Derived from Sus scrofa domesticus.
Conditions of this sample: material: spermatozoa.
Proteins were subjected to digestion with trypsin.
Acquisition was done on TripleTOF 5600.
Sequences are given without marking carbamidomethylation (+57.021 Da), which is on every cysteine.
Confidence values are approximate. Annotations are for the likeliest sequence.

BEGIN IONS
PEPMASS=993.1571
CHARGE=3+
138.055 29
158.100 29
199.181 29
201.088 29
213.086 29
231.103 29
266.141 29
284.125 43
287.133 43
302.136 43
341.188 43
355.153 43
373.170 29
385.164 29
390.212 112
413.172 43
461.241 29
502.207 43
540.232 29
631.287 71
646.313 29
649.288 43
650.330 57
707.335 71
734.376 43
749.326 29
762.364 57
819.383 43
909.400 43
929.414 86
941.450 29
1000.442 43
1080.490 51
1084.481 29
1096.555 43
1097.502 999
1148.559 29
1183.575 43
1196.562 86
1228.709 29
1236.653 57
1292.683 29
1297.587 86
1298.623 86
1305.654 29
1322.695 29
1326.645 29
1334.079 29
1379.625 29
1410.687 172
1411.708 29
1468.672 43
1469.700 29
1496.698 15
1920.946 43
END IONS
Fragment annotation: y3 +SQR (390.212), y7 (929.414), y8 +A (1000.442), y9 +P (1097.502), y10 +V (1196.562), y12 +IT (1410.687), b3 +ETA (302.136), b5 +EA (502.207), b6 +F (649.288), b7 +L (762.364), b8 +G (819.383), b14 (1468.672), y6-NH3 (749.326), y9-NH3 (1080.490), b2-H2O (213.086), b3-H2O (284.125), b4-H2O (413.172), b13-H2O (1379.625), int AE (201.088), int TNA (287.133), int TAEA (373.170)
Potential peptides:
#1 ETAEAFLGYTVTNAVITVPAYFNDSQR (probable)
Modifications: none | Molecular formula: C134H201N33O44 | Precursor mass error: -0.4 ppm | Matched intensity: 61% | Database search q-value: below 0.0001 | Measured neutral mass: 2976.449 Da | Order taken from the database: E1-A3, E4-A5, Y9-A14, I16-T17, Y21-D24, S25-R27